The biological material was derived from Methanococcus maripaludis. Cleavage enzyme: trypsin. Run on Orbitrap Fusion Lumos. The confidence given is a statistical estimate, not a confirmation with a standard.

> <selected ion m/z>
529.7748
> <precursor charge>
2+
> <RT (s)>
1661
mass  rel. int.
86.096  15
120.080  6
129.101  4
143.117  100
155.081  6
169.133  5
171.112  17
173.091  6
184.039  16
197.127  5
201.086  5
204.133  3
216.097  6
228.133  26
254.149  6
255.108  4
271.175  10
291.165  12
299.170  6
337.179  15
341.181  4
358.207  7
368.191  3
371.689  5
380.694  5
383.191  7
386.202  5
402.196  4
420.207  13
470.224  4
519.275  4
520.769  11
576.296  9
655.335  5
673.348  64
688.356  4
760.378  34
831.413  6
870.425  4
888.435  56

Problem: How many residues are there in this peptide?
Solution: Number of residues: 12.

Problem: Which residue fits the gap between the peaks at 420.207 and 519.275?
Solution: Subtraction gives 99.068, which matches the residue mass of valine (V) (99.068).

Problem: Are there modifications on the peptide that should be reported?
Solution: No, there is none to report.

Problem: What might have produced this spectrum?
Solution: GIGASPGVESGK 99%

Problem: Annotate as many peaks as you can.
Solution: 86.096 is immonium L/I | 129.101 is y1-H2O | 143.117 is a2 | 155.081 is internal PG | 171.112 is b2 | 204.133 is y2 | 216.097 is internal GAS | 228.133 is b3 | 254.149 is internal PGV | 271.175 is a4 | 291.165 is y3 | 299.170 is b4 | 337.179 is y7++ | 341.181 is internal SPGV | 358.207 is a5 | 368.191 is b5-H2O | 371.689 is y8-H2O++ | 380.694 is y8++ | 383.191 is internal PGVE | 386.202 is b5 | 402.196 is y4-H2O | 420.207 is y4 | 470.224 is internal PGVES | 519.275 is y5 | 520.769 is precursor-H2O++ | 576.296 is y6 | 655.335 is y7-H2O | 673.348 is y7 | 760.378 is y8 | 831.413 is y9 | 870.425 is y10-H2O | 888.435 is y10

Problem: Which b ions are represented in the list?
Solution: b2, b3, b4 and b5.

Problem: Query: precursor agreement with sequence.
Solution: Since the calculated m/z is 529.7775, the error works out to -5.0 ppm.